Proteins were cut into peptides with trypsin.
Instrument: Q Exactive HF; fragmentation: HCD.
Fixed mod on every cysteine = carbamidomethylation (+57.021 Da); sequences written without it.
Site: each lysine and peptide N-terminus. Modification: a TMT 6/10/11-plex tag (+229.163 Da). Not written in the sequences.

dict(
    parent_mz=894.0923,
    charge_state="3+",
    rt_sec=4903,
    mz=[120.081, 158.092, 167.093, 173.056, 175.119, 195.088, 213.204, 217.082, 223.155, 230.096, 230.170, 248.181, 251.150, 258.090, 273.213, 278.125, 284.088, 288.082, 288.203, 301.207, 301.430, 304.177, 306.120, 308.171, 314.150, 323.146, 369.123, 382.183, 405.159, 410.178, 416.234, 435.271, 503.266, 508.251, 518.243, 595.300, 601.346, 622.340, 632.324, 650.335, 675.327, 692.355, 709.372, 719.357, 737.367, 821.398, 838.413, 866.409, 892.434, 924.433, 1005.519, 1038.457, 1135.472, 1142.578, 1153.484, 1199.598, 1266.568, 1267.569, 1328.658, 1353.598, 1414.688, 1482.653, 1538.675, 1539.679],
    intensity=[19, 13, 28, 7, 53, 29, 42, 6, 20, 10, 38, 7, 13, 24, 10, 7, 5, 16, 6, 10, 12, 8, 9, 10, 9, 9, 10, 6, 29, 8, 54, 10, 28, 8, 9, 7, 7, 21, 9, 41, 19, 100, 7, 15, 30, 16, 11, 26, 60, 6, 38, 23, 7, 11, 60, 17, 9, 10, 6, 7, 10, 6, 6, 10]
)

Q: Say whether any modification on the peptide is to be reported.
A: No, there is none to report.

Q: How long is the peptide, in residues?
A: A total of 22 residues.

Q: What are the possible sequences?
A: ADSFSEGDDLSQGHLAEPCFLR
Estimated probability: 99%

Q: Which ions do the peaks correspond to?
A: y1 at 175.119 | y2 at 288.203 | y3 at 435.271 | y4 at 595.300 | y5 at 692.355 | y6 at 821.398 | y7 at 892.434 | y8 at 1005.519 | y9 at 1142.578 | y10 at 1199.598 | y12 at 1414.688 | b1 at 301.207 | b2 at 416.234 | b3 at 503.266 | b4 at 650.335 | b5 at 737.367 | b6 at 866.409 | b8 at 1038.457 | b9 at 1153.484 | b10 at 1266.568 | b11 at 1353.598 | b13 at 1538.675 | y1-NH3 at 158.092 | y5-NH3 at 675.327 | b4-H2O at 632.324 | b5-H2O at 719.357 | b9-H2O at 1135.472 | a1 at 273.213 | a4 at 622.340 | a5 at 709.372 | a6 at 838.413 | int(GH-CO) at 167.093 | int(GD) at 173.056 | int(GH) at 195.088 | int(SE) at 217.082 | int(HL-CO) at 223.155 | int(PC-CO) at 230.096 | int(HL) at 251.150 | int(PC) at 258.090 | int(GDD) at 288.082 | int(GHL) at 308.171 | int(QGH) at 323.146 | int(PCF) at 405.159 | int(SQGH) at 410.178 | int(PCFL) at 518.243 | imm F at 120.081 | intact tag at 230.170 | b10 isotope at 1267.569 | b13 isotope at 1539.679